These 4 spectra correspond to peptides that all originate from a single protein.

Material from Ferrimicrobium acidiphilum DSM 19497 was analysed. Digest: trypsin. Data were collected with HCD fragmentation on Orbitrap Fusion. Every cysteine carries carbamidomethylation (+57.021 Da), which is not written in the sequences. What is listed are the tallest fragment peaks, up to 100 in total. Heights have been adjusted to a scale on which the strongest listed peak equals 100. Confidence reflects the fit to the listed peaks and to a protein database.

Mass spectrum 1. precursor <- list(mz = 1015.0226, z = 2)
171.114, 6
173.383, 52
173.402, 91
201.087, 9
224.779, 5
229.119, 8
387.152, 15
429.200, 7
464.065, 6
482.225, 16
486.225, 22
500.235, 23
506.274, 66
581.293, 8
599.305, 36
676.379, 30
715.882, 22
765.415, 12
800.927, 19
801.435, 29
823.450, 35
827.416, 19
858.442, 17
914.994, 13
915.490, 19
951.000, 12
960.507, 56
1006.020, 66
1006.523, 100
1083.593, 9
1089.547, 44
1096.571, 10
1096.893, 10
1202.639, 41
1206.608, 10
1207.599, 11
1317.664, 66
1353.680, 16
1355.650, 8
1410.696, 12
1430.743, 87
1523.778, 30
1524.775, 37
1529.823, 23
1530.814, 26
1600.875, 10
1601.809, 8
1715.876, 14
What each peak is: 171.114 internal-AV | 201.087 b2 | 229.119 internal-ID | 429.200 b4 | 482.225 b5-H2O | 500.235 b5 | 506.274 y4 | 581.293 b6-H2O | 599.305 b6 | 676.379 y6 | 715.882 y12++ | 765.415 y13++ | 800.927 y14++ | 801.435 y14++ isotope | 823.450 y7 | 827.416 b8 | 858.442 y15++ | 914.994 y16++ | 915.490 y16++ isotope | 960.507 y8 | 1006.020 parent-H2O++ | 1006.523 parent-NH3++ | 1089.547 y9 | 1202.639 y10 | 1206.608 b11 | 1317.664 y11 | 1353.680 b12 | 1410.696 b13 | 1430.743 y12 | 1523.778 b14 | 1524.775 b14 isotope | 1529.823 y13 | 1530.814 y13 isotope | 1600.875 y14 | 1715.876 y15
ID: EAIDAVIDLEHFGLPFSR [99%]

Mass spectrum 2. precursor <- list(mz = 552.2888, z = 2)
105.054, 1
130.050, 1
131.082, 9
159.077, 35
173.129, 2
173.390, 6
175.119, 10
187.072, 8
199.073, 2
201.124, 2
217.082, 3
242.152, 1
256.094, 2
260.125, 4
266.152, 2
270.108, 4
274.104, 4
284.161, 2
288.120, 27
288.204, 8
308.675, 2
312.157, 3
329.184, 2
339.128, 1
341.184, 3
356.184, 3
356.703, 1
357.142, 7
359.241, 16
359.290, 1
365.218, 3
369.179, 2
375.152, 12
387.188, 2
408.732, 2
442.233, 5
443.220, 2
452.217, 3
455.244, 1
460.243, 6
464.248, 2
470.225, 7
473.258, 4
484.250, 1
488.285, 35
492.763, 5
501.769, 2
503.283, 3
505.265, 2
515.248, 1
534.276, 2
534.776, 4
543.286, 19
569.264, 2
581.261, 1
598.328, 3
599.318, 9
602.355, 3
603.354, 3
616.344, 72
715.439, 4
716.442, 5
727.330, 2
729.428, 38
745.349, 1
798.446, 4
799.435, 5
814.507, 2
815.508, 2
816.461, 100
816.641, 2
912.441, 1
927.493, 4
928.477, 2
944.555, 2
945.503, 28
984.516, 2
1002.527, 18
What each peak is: 131.082 a2 | 159.077 b2 | 173.129 internal-SL-CO | 175.119 y1 | 187.072 internal-GE | 199.073 internal-ES-H2O | 201.124 internal-SL | 217.082 internal-ES | 242.152 internal-LQ | 256.094 internal-GES-H2O | 260.125 a3 | 270.108 b3-H2O | 274.104 internal-GES | 288.120 b3 | 288.204 y2 | 308.675 y5++ | 329.184 internal-SLQ | 356.703 y6-NH3++ | 357.142 b4-H2O | 359.241 y3 | 365.218 y6++ | 375.152 b4 | 408.732 y7++ | 442.233 internal-LQEA | 464.248 y8-H2O++ | 470.225 b5-H2O | 473.258 y8++ | 488.285 y4 | 492.763 y9-H2O++ | 501.769 y9++ | 543.286 parent-H2O++ | 598.328 y5-H2O | 599.318 y5-NH3 | 616.344 y5 | 727.330 b7-H2O | 729.428 y6 | 798.446 y7-H2O | 799.435 y7-NH3 | 816.461 y7 | 912.441 b9-NH3 | 927.493 y8-H2O | 928.477 y8-NH3 | 945.503 y8 | 984.516 y9-H2O | 1002.527 y9
ID: TGESLQEALR [99%]
Probably co-isolated: TGEVLVGEVAK/2 at m/z 551.31, with 387.188 b4 | 503.283 y5 | 602.355 y6 | 715.439 y7 | 814.507 y8

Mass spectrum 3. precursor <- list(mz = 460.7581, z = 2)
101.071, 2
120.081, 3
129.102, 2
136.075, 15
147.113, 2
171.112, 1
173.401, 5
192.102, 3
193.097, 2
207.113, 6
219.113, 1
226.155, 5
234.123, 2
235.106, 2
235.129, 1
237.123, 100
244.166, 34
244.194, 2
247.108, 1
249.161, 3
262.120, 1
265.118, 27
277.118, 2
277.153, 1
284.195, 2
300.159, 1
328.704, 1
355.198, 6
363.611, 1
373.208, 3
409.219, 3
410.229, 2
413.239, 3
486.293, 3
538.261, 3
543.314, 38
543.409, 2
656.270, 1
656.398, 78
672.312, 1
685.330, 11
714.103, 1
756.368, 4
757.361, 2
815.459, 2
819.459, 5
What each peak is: 129.102 y1-H2O | 136.075 Imm-Y | 147.113 y1 | 171.112 internal-LG | 226.155 y2-H2O | 237.123 a2 | 244.166 y2 | 247.108 b2-H2O | 249.161 internal-YL-CO | 265.118 b2 | 277.153 internal-YL | 284.195 internal-LGL | 328.704 y6++ | 355.198 y3-H2O | 373.208 y3 | 413.239 internal-LGLE | 486.293 y4 | 543.314 y5 | 656.398 y6 | 819.459 y7
ID: TYLGLEPK [99%]

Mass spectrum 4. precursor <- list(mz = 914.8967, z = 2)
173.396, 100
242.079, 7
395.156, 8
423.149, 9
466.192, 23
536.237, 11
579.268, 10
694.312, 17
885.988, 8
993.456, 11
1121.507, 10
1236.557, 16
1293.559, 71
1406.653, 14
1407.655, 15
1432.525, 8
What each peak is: 242.079 b3-H2O | 395.156 a4 | 423.149 b4 | 466.192 y3 | 536.237 b5 | 579.268 y4 | 694.312 y5 | 993.456 y8 | 1121.507 y9 | 1236.557 y10 | 1293.559 y11 | 1406.653 y12 | 1407.655 y12 isotope
ID: GSDYLGDQDAIDIMCR [99%]

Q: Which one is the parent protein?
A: Succinate dehydrogenase flavoprotein subunit (sdhA, A0A0D8FVX5).

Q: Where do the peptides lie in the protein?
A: GSDYLGDQDAIDIMCR (74-89), EAIDAVIDLEHFGLPFSR (90-107), TYLGLEPK (337-344), TGESLQEALR (473-482).

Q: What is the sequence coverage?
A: 9% of the protein: 52 of 583 residues.